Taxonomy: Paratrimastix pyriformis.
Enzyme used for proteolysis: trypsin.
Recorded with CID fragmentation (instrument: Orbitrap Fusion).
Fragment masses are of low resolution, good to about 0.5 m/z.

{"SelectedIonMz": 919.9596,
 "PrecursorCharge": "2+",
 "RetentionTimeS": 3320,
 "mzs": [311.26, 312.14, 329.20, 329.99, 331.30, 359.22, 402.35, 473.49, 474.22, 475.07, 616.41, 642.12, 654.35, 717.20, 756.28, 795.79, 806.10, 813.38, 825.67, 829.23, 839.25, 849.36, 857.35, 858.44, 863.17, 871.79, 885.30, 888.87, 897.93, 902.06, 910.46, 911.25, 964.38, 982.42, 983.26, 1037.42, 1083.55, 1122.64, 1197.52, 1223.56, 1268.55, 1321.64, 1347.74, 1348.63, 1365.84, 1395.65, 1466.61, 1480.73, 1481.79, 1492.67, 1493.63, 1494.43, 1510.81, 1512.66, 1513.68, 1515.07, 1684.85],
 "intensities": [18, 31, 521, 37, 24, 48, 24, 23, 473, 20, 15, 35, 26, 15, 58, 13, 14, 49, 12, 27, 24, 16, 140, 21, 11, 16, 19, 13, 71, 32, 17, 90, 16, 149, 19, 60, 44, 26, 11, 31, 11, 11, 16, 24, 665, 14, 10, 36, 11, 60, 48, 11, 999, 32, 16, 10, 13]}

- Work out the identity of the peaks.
  312.14 [y3-NH3] | 329.20 [y3] | 331.30 [a1] | 359.22 [b1] | 474.22 [b2] | 475.07 [b2 isotope] | 642.12 [b4] | 756.28 [b5] | 829.23 [a6] | 839.25 [b6-H2O] | 857.35 [b6] | 858.44 [b6 isotope] | 911.25 [parent-H2O^2] | 982.42 [y10] | 983.26 [y10 isotope] | 1083.55 [y11] | 1122.64 [b9] | 1223.56 [b10] | 1348.63 [y14-NH3] | 1365.84 [y14] | 1395.65 [b12] | 1480.73 [y15] | 1481.79 [y15 isotope] | 1492.67 [b13-H2O] | 1510.81 [b13]

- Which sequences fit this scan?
  (tmt)-EDPANTPPATATDPGR, almost certain, 99%

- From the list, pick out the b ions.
  b1, b2, b4, b5, b6, b9, b10, b12 and b13.

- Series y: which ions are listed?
  y3, y10, y11, y14 and y15.

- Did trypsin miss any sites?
  None were missed.

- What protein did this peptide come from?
  ubiquitinyl hydrolase 1 (PAPYR_5347, A0ABQ8UNC9), residues 1017 to 1032.